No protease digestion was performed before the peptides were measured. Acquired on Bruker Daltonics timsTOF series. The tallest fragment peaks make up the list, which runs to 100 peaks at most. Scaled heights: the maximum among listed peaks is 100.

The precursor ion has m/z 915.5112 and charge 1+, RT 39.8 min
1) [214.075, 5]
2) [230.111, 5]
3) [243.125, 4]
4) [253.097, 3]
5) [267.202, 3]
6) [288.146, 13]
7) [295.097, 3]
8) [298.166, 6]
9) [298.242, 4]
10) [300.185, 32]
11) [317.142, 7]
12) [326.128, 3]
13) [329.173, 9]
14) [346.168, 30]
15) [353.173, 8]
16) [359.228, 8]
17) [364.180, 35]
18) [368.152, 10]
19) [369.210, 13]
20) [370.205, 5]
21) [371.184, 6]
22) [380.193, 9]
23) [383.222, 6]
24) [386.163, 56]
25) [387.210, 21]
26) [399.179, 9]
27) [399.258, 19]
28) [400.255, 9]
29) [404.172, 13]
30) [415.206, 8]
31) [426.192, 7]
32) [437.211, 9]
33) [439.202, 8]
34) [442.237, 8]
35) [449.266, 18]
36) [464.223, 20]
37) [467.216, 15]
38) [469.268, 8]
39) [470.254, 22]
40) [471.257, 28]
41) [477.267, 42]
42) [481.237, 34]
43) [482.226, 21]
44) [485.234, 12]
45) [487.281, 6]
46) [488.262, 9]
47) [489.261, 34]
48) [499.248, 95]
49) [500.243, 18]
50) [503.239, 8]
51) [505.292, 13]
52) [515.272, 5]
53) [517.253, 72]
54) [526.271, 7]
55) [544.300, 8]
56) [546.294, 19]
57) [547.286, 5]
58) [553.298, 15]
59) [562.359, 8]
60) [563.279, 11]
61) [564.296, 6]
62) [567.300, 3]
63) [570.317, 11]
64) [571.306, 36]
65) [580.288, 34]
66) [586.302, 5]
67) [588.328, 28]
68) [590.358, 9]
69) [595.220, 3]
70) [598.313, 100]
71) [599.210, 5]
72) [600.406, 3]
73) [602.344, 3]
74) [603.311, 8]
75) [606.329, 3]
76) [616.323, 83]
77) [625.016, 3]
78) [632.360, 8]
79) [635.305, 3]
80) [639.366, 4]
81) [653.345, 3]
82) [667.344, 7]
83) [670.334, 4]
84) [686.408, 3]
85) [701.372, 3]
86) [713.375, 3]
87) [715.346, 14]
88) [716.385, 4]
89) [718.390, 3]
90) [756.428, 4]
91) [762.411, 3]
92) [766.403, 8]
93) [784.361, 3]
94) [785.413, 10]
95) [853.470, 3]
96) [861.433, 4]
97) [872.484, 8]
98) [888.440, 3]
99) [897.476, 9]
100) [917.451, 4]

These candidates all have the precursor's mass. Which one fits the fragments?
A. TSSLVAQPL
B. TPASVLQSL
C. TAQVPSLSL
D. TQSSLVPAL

D: TQSSLVPAL.

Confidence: 99%
Peaks accounted for:
- 230.111: b2
- 300.185: y3
- 317.142: b3
- 386.163: b4-H2O
- 399.258: y4
- 400.255: y4 13C
- 404.172: b4
- 489.261: a5
- 499.248: b5-H2O
- 500.243: b5-H2O 13C
- 517.253: b5
- 588.328: a6
- 598.313: b6-H2O
- 616.323: b6
- 686.408: y7
- 713.375: b7
- 766.403: b8-H2O